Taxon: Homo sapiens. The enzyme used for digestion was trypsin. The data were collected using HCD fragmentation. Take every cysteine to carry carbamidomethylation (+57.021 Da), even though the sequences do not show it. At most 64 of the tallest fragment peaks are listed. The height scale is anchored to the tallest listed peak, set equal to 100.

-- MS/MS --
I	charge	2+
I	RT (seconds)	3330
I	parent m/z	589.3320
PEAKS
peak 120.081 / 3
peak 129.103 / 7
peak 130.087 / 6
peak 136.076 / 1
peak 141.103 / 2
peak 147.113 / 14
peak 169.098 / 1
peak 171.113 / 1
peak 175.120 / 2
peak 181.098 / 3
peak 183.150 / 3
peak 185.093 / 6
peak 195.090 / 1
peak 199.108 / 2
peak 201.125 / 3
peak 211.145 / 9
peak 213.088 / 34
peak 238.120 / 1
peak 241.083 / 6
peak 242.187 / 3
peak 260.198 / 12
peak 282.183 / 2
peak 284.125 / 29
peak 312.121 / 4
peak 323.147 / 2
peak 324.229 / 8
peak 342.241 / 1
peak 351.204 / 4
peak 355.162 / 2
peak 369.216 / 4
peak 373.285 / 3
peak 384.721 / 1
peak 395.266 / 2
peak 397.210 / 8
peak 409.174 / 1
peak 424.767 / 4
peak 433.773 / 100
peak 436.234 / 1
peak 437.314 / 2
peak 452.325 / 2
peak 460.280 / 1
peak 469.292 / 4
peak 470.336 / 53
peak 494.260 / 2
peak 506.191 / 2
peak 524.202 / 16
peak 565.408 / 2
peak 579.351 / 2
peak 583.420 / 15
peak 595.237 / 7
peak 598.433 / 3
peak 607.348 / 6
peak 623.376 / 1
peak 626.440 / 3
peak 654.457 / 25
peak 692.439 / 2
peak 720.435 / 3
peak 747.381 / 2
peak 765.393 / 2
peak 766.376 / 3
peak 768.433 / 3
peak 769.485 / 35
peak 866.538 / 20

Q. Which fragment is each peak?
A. 147.113 y1; 260.198 y2; 373.285 y3; 470.336 y4; 583.420 y5; 654.457 y6; 769.485 y7; 866.538 y8; 433.773 y8²⁺; 469.292 y9²⁺; 241.083 b2; 312.121 b3; 409.174 b4; 524.202 b5; 595.237 b6; 129.103 y1-H2O; 130.087 y1-NH3; 242.187 y2-H2O; 452.325 y4-H2O; 424.767 y8-H2O²⁺; 506.191 b5-H2O; 213.088 a2; 284.125 a3; 141.103 internal-AP-CO; 169.098 internal-AP; 183.150 internal-LP-CO; 211.145 internal-LP; 282.183 internal-ALP; 324.229 internal-LPL; 355.162 internal-APDA; 395.266 internal-ALPL; 397.210 internal-PDAL; 437.314 internal-LPLL; 494.260 internal-PDALP; 607.348 internal-PDALPL

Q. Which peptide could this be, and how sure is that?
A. [Gln->pyro-Glu]-QEAPDALPLLK (99%)

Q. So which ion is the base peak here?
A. m/z 433.773 = y8²⁺; the last 8 residues (PDALPLLK), charge 2+.

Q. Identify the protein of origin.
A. ADP-ribosylation factor-like protein 11 (ARL11, Q969Q4), residues 124 to 134.

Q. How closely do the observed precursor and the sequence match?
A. Error +8.8 ppm vs. calculated m/z 589.3268.